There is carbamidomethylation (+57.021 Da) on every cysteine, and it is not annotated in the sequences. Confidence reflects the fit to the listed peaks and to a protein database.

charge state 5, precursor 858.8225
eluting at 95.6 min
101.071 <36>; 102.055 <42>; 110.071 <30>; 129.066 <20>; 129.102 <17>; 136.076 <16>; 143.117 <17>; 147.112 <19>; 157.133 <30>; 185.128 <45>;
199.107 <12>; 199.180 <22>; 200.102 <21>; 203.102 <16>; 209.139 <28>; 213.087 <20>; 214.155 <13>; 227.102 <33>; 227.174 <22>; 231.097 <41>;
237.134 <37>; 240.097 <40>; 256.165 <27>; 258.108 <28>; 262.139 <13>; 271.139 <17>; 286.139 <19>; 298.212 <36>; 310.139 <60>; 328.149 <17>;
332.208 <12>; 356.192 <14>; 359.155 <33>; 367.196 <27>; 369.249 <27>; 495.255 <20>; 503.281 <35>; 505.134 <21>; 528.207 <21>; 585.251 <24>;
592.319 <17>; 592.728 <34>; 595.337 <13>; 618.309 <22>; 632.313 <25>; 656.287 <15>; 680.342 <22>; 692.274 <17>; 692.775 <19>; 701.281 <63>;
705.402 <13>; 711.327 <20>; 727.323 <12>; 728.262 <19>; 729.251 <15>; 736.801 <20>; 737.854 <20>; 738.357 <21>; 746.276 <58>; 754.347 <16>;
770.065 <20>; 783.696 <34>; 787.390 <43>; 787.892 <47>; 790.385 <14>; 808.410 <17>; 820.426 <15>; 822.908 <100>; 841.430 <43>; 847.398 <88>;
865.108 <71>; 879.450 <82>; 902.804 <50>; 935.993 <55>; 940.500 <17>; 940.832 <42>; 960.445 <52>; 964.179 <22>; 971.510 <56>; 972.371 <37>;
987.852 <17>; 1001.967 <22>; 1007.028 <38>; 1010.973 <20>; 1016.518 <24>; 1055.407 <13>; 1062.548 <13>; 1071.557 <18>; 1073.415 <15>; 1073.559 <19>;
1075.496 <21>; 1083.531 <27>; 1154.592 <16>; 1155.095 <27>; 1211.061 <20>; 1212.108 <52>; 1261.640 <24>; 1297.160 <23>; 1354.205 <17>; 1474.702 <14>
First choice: QLNCDDPETEQAALLAVDYINSHIHQGYKHVLNQIDK
Conf.: possible
Next best: none
Observed mass: 4289.076 Da
Assigned peaks: b6 at 746.276; imm E at 102.055; y17-H2O++ at 1007.028; b8 at 972.371; a1 at 101.071; y4 at 503.281; imm H at 110.071; b6-H2O at 728.262; y1 at 147.112; y1-H2O at 129.102; imm Y at 136.076; b6-NH3 at 729.251; b9 at 1073.415; b3 at 356.192; a2 at 214.155; y2 at 262.139; b9-H2O at 1055.407

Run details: Origin (species): Equus caballus. Recorded for this sample: material: pregnant mare serum gonadotropin product; product: company D. Protein digestion was performed with trypsin. Data were collected on Q Exactive.